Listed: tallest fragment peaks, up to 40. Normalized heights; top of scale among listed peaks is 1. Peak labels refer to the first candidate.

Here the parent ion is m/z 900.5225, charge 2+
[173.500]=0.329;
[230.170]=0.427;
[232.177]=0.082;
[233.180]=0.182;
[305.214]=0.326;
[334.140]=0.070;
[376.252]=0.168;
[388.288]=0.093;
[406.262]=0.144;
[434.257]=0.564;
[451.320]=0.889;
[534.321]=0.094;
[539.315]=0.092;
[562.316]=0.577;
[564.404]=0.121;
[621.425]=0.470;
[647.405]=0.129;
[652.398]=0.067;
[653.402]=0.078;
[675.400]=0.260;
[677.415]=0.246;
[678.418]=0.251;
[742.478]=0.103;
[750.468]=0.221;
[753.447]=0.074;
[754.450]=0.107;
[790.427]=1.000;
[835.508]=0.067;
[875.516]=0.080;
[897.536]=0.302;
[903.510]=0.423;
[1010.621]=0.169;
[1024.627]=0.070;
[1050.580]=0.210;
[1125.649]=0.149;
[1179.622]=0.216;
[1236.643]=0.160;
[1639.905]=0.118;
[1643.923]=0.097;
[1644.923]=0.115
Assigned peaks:
305.214 → intact tag
334.140 → internal-FEG
406.262 → a1
434.257 → b1
451.320 → y1
534.321 → a2
562.316 → b2
564.404 → y2
621.425 → y3
647.405 → a3
675.400 → b3
750.468 → y4
790.427 → b4
875.516 → a5
897.536 → y5
903.510 → b5
1010.621 → y6
1050.580 → b6
1125.649 → y7
1179.622 → b7
1236.643 → b8
Potential peptides:
#1 [TMTpro]-EQIDIFEGIK[TMTpro] | 99%
Modified residues: a TMTpro tag on the N-terminus and a TMTpro tag on K10
Mass error: -1.2 ppm
Intensity explained: 70%
Bonds covered: 9 of 9
Organism: Rattus norvegicus
Stretches of unproven order: none

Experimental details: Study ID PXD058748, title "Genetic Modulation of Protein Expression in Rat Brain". Species of origin: Rattus norvegicus. The sample: material: whole brain. Enzymatic digestion was performed using trypsin. Recorded with HCD fragmentation (instrument: Orbitrap Fusion).